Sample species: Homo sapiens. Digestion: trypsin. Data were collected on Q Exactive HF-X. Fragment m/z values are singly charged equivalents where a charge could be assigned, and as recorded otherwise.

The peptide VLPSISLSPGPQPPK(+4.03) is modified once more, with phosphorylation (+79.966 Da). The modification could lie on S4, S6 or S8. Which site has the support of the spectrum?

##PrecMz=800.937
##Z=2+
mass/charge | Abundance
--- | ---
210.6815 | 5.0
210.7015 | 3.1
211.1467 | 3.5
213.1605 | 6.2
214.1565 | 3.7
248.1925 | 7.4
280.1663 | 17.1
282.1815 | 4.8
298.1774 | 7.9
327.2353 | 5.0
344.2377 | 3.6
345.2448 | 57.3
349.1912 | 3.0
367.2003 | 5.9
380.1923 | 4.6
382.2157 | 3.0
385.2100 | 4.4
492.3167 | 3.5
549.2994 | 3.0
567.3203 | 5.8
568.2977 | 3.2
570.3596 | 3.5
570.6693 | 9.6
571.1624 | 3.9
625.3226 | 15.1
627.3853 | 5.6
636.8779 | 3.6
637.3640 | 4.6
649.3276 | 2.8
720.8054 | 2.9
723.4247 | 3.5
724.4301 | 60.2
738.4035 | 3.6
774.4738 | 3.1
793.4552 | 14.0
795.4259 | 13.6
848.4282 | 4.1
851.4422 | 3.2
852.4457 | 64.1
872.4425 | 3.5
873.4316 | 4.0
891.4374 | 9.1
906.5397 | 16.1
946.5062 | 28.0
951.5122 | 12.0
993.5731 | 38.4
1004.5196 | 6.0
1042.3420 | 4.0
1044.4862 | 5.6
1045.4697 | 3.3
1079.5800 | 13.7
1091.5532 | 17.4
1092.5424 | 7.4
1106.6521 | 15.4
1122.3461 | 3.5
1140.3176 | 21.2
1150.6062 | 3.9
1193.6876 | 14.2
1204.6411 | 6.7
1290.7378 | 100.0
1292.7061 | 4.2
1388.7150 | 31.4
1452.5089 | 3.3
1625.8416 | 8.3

S8 is the site: VLPSISLS(+79.97)PGPQPPK(+4.03). S8, not S6, is consistent with y8+ at 891.4374 and y9+ at 1004.5196. Modification at S8 explains y8+ at 891.4374, y10+ at 1091.5532 and y11+ at 1204.6411; modification at S4 does not.

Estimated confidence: secure
Annotated peaks: 248.1925 [y2+] | 345.2448 [y3+] | 570.3596 [y5+] | 627.3853 [y6+] | 724.4301 [y7+] | 891.4374 [y8+] | 1004.5196 [y9+] | 1091.5532 [y10+] | 1204.6411 [y11+] | 1388.7150 [y13+] | 213.1605 [b2+] | 327.2353 [y3-H2O+] | 793.4552 [y8-H3PO4+] | 873.4316 [y8-H2O+] | 906.5397 [y9-H3PO4+] | 993.5731 [y10-H3PO4+] | 1106.6521 [y11-H3PO4+] | 1193.6876 [y12-H3PO4+] | 1290.7378 [y13-H3PO4+] | 492.3167 [b5-H2O+] | 211.1467 [internal-LP] | 280.1663 [internal-LPS-H2O] | 298.1774 [internal-LPS] | 385.2100 [internal-PSIS]